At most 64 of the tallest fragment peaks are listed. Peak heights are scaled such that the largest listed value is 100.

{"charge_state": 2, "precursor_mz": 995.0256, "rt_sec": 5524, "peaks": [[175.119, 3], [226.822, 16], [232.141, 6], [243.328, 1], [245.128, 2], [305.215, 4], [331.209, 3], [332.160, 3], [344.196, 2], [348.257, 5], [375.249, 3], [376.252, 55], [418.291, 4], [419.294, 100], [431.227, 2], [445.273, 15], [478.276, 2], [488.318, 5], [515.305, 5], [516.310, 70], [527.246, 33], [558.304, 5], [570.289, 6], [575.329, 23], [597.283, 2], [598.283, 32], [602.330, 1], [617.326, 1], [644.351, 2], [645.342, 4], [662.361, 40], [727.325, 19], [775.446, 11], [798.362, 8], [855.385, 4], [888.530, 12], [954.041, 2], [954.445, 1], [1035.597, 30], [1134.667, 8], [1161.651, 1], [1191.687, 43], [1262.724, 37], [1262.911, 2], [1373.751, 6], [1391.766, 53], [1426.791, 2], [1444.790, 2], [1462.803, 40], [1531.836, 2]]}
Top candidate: (tmtpro)-AC(triox)AEAGVFLISPFVGR, probability 90%
Modified residues: a TMTpro tag on the N-terminus and trioxidation on C2
Molecular formula: C83[13C]7H142N20[15N]2O26S
Mass error: +0.2 ppm
Explained intensity: 68%
Cleavages seen: 15 of 15
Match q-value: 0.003
Peak assignments: y1 = 175.119; y2 = 232.141; internal-PF = 245.128; intact tag = 305.215; y3 = 331.209; internal-SPF = 332.160; internal-PFV = 344.196; a1 = 348.257; b1 = 376.252; internal-SPFV = 431.227; y4 = 478.276; b2 = 527.246; y5-NH3 = 558.304; a3 = 570.289; y5 = 575.329; b3 = 598.283; y6-H2O = 644.351; y6 = 662.361; b4 = 727.325; y7 = 775.446; b5 = 798.362; b6 = 855.385; y8 = 888.530; b7 = 954.445; y9 = 1035.597; y10 = 1134.667; y11 = 1191.687; y12 = 1262.724; y13-H2O = 1373.751; y13 = 1391.766; y14-H2O = 1444.790; y14 = 1462.803

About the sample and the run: Digestion was done with trypsin. The spectra were recorded on Orbitrap Fusion Lumos.